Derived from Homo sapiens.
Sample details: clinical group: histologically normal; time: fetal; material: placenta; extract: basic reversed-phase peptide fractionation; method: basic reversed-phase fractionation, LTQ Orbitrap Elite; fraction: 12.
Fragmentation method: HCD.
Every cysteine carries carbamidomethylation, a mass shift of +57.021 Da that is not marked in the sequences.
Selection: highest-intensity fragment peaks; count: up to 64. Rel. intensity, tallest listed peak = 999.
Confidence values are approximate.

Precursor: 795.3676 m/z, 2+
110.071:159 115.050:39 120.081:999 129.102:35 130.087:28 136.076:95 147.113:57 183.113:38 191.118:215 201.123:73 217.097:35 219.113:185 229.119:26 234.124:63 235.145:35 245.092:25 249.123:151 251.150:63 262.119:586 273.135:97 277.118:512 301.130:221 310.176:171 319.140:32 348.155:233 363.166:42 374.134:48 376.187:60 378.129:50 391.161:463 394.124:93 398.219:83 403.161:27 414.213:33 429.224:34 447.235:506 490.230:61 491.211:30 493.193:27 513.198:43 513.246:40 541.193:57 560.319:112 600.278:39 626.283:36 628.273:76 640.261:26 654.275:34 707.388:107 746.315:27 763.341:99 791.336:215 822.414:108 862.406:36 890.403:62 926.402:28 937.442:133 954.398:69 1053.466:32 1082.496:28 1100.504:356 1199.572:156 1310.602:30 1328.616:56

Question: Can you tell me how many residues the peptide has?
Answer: Residue count: 12.

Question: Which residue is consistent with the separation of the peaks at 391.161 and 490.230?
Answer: The two peaks differ by 99.069; this matches valine (V), residue mass 99.068.

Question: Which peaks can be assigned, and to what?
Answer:
ion	m/z
y1 +K	147.113
y2 +Y	310.176
y3 +H	447.235
y4 +L	560.319
y5 +F	707.388
y6 +D	822.414
y7 +D	937.442
y8 +Y	1100.504
y9 +V	1199.572
y10 +E	1328.616
b1 +(+43.01)-A	115.050
b2 +F	262.119
b3 +E	391.161
b4 +V	490.230
y1-H2O	129.102
y1-NH3	130.087
y3-H2O	429.224
y8-H2O	1082.496
y10-H2O	1310.602
a2	234.124
a3	363.166
int(EV-CO)	201.123
int(EV)	229.119
int(FE-CO)	249.123
int(LH)	251.150
int(HY-CO)	273.135
int(FE)	277.118
int(HY)	301.130
int(FEV)	376.187
int(DDF)	378.129
int(YDD)	394.124
int(FLH)	398.219
int(LHY)	414.213
int(DDFL)	491.211
int(VYDD)	493.193
int(DFLH)	513.246
int(YDDF)	541.193
imm H	110.071
imm F	120.081
imm Y	136.076

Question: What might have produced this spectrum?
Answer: (+43.01)-AFEVYDDFLHYK (confidence 0.99)

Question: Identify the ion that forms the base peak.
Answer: mz=120.081; ion=imm F; description=the immonium ion of phenylalanine